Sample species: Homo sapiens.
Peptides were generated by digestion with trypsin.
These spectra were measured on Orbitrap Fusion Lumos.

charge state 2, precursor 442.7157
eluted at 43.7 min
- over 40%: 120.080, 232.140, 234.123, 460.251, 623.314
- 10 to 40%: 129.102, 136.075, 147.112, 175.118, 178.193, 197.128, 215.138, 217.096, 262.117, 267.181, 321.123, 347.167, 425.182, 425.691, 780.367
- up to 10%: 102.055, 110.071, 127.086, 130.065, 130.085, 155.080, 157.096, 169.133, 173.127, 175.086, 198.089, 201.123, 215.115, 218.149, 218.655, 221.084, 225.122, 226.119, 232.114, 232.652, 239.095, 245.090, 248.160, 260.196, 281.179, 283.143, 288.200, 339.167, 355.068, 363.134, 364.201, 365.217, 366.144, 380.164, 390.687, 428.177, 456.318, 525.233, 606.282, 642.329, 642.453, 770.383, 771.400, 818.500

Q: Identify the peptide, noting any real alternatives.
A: NFYLDGR
Probability: 0.99
Alternatives: none close

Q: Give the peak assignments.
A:
175.12	y1
232.14	y2
347.17	y3
460.25	y4
623.31	y5
770.38	y6
262.12	b2
425.18	b3
215.12	y2-17
606.28	y5-17
245.09	b2-17
234.12	a2
120.08	Imm-F
136.08	Imm-Y

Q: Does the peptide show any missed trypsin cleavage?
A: No site was missed.